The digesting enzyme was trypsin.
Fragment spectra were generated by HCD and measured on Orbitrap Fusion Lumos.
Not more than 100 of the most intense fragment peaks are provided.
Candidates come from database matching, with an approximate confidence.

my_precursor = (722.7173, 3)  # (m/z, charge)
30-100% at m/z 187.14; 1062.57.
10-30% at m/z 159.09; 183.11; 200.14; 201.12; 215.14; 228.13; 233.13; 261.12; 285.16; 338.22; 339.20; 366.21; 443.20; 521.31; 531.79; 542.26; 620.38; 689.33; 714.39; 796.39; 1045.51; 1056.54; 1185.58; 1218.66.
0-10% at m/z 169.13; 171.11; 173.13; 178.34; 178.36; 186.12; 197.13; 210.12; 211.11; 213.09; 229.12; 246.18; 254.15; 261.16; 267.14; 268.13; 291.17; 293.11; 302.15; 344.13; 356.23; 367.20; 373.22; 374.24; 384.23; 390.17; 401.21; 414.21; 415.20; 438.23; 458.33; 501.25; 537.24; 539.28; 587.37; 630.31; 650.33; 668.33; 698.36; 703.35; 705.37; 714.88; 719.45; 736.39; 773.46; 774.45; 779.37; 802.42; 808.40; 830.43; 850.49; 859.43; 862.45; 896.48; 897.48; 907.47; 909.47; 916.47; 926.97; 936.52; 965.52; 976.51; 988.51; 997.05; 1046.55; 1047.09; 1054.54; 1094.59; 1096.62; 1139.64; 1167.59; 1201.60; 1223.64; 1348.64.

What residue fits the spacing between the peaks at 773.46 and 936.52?
The observed gap, 163.06, agrees with the residue mass of tyrosine (Y), 163.06.

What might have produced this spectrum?
TLVESGKDIESAYWELVVK
Confidence: 0.99

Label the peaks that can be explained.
{"immonium W": 159.09, "y3++": 173.13, "a2": 187.14, "b2-H2O": 197.13, "b2": 215.14, "y2": 246.18, "y4": 458.33, "y9-NH3++": 539.28, "y5": 587.37, "b7-NH3": 698.36, "y6": 773.46, "b8": 830.43, "y15++": 862.45, "y16++": 926.97, "y7": 936.52, "y17++": 976.51, "b10-H2O": 1054.54, "y9": 1094.59, "y10": 1223.64}
Probably mixed in: QVGVPDMVVFLNK, charge 2, m/z 723.40; its peaks: b2 228.13, y2 261.16, b3 285.16, y3 374.24, b4 384.23, y4 521.31, y5 620.38, y6 719.45, y7 850.49, y8 965.52, y9 1062.57, y11 1218.66